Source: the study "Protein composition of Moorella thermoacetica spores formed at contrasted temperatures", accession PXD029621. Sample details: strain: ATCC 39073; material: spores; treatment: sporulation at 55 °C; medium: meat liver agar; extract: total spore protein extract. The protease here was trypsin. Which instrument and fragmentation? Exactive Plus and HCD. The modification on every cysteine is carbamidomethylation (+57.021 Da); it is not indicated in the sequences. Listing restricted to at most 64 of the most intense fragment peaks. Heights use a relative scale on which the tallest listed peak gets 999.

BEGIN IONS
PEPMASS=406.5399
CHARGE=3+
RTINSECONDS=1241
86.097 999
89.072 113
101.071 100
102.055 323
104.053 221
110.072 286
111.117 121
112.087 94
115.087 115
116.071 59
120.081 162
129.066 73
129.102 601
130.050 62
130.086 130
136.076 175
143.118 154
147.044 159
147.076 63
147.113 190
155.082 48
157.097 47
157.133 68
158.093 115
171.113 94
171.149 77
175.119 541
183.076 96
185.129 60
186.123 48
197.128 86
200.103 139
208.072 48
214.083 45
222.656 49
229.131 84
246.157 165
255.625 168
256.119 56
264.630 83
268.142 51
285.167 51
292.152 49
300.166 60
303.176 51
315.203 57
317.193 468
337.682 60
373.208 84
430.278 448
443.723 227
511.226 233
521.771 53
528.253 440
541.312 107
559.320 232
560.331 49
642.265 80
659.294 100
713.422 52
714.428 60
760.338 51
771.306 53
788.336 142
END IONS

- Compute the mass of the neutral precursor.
  In daltons, 1216.598, from (m/z − 1.00728) × 3.

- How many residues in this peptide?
  A total of 10 residues.

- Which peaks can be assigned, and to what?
  y1 +R	175.119
y2 +A	246.157
y3 +A	317.193
y4 +L	430.278
y5 +E	559.320
b2 +QR	285.167
b4 +QD	528.253
b4(2+)	264.630
b5 +M	659.294
b6 +E	788.336
y1-NH3	158.093
y2-NH3	229.131
y3-NH3	300.166
y5-H2O	541.312
b2-NH3	268.142
b4-NH3	511.226
b4-H2O(2+)	255.625
b4-NH3(2+)	256.119
b5-NH3	642.265
b6-NH3	771.306
a1	101.071
a6	760.338
LA-CO internal	157.133
LA internal	185.129
imm L/I	86.097
imm E	102.055
imm M	104.053
imm R-NH3	112.087

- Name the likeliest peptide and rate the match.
  QRQDMELAAR
Posterior probability: 99%
Also possible: none found

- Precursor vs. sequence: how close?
  Since the calculated m/z is 406.5400, the error works out to -0.3 ppm.